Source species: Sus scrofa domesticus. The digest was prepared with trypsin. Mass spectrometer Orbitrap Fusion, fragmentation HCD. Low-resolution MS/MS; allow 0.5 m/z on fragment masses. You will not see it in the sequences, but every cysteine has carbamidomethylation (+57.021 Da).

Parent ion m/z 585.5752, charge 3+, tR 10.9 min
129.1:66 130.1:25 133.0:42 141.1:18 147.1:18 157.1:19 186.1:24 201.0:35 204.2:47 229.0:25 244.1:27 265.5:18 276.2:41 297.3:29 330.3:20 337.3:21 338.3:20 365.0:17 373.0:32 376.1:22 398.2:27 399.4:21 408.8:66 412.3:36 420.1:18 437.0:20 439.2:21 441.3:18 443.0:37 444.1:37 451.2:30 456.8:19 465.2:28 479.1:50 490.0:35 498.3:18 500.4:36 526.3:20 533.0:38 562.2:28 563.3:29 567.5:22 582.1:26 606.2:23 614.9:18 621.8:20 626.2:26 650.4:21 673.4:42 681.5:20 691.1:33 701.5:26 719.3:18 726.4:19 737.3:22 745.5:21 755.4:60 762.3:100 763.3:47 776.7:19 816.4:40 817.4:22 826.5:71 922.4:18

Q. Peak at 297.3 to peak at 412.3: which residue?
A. A residue mass of 115.0, that of aspartate (D), matches the observed gap of 115.0.

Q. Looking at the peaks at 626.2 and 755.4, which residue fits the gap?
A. The residue matching the gap of 129.2 is glutamate (E), residue mass 129.0.

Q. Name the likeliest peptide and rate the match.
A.
- PAKDECDLAEM[+15.9949]CDGK, 0.99

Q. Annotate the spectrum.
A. 129.1 = y(1)-18, 147.1 = y(1), 186.1 = y(2)-18, 204.2 = y(2), 297.3 = b(3), 408.8 = b(7)(2+), 412.3 = b(4), 465.2 = b(8)(2+), 479.1 = y(4), 626.2 = y(5), 701.5 = b(6), 737.3 = y(6)-18, 755.4 = y(6), 776.7 = b(13)(2+), 816.4 = b(7), 817.4 = b(7) isotope, 826.5 = y(7), 922.4 = y(8)-17